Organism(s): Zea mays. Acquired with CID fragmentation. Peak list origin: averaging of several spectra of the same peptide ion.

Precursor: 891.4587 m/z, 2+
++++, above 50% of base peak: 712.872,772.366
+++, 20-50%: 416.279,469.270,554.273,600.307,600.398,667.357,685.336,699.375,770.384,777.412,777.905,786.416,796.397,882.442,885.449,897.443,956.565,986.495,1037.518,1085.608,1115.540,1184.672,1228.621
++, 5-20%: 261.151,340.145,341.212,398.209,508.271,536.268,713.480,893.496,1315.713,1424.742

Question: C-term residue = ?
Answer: Lysine, i.e. K.

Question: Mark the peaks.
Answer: y2 (261.151), b3-H2O (340.145), y3 (398.209), b5-H2O (536.268), b5 (554.273), b6 (667.357), y6 (685.336), y13²⁺ (712.872), y14²⁺ (770.384), y7 (772.366), b7 (796.397), parent-H2O²⁺ (882.442), y8 (885.449), b8 (897.443), y9 (986.495), y10 (1115.540), y11 (1228.621), y13 (1424.742)

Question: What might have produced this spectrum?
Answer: ELDPVLETISGMVHNK [99%]

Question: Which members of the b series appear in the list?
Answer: b5, b6, b7 and b8.